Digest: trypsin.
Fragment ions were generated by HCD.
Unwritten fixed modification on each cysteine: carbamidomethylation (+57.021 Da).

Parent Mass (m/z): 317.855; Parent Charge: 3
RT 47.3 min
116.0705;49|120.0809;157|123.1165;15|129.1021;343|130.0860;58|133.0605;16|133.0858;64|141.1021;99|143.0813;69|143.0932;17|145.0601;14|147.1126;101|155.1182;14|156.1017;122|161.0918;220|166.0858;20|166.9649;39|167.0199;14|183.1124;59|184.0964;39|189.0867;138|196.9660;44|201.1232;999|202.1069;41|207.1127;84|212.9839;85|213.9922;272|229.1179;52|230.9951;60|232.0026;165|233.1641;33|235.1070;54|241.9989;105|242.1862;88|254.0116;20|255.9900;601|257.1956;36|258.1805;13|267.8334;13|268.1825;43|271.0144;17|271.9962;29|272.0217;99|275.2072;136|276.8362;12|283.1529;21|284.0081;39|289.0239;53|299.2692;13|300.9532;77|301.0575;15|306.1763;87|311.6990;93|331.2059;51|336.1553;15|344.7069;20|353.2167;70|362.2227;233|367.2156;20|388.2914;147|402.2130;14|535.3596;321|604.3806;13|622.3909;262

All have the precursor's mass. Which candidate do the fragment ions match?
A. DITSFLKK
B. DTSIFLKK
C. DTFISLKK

A, sequence DITSFLKK. b and y ion matches: 9 for A, 5 for B and 3 for C.

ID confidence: 99%
Ion assignments:
120.0809 → imm F
129.1021 → y_1-H2O
130.0860 → y_1-NH3
147.1126 → y_1
161.0918 → internal-TS-CO
189.0867 → internal-TS
201.1232 → a_2
207.1127 → internal-SF-CO
229.1179 → b_2
235.1070 → internal-SF
242.1862 → internal-LK
257.1956 → y_2-H2O
258.1805 → y_2-NH3
268.1825 → y_4 2+
275.2072 → y_2
311.6990 → y_5 2+
336.1553 → internal-TSF
353.2167 → y_6-H2O 2+
362.2227 → y_6 2+
388.2914 → y_3
535.3596 → y_4
604.3806 → y_5-H2O
622.3909 → y_5